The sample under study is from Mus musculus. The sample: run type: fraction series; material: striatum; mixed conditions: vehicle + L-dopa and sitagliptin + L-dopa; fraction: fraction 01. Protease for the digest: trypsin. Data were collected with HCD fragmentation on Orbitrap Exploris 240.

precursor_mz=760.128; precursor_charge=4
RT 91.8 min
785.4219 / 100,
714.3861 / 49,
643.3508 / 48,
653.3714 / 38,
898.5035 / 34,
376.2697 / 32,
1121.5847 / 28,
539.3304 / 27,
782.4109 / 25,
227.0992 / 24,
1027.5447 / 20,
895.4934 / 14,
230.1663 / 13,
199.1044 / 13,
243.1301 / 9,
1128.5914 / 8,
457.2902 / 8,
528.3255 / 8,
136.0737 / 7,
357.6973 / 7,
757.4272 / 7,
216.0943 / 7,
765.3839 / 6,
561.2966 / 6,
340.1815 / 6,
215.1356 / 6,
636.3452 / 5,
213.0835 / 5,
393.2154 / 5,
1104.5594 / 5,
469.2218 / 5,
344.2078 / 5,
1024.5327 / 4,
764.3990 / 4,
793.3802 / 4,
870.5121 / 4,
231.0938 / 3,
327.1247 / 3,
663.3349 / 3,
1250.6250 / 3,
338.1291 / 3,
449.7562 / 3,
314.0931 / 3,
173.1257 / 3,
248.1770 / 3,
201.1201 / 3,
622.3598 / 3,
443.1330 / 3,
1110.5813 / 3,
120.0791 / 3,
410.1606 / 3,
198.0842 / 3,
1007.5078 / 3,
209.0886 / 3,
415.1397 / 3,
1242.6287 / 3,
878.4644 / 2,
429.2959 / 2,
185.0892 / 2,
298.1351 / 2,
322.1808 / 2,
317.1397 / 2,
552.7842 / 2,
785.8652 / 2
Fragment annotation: y1 = 376.2697, y2 = 539.3304, y3 = 653.3714, y4 = 782.4109, y5 = 895.4934, y6 = 1024.5327, y7 = 1121.5847, y7^2+ = 561.2966, y8 = 1250.6250, b1 = 344.2078, b2 = 457.2902, b3 = 528.3255, b4 = 643.3508, b5 = 714.3861, b6 = 785.4219, b7 = 898.5035, b8 = 1027.5447, b9 = 1128.5914, b10 = 1242.6287, y3-NH3 = 636.3452, y4-H2O = 764.3990, y4-NH3 = 765.3839, y5-NH3 = 878.4644, y6-NH3 = 1007.5078, y7-NH3 = 1104.5594, y7-NH3^2+ = 552.7842, b9-H2O = 1110.5813, a2 = 429.2959, a6 = 757.4272, a7 = 870.5121, internal SL-CO = 173.1257, internal TN-H2O = 198.0842, internal EP-CO = 199.1044, internal SL = 201.1201, internal EP-H2O = 209.0886, internal ET-H2O = 213.0835, internal IE-CO = 215.1356, internal TN = 216.0943, internal EP = 227.0992, internal ET = 231.0938, internal IE = 243.1301, internal TNT = 317.1397, internal LEP = 340.1815, internal LEPE = 469.2218, Imm-Y = 136.0737, intact tag = 230.1663
Match: (+229.16)-NLADAAIETNTEDSLEPELENYK(+229.16) - near certain
PTMs: a TMT 6/10/11-plex tag on the N-terminus and a TMT 6/10/11-plex tag on K23 | Chemical formula: C125[13C]8H211N29[15N]2O49 | Cleavages seen: 18 of 22 | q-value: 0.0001 | Source protein: von Willebrand factor A domain-containing protein 8 (Vwa8, Q8CC88) | Species: Mus musculus | Observed mass: 3036.483 Da | Residues whose order the peaks leave open: T11-L15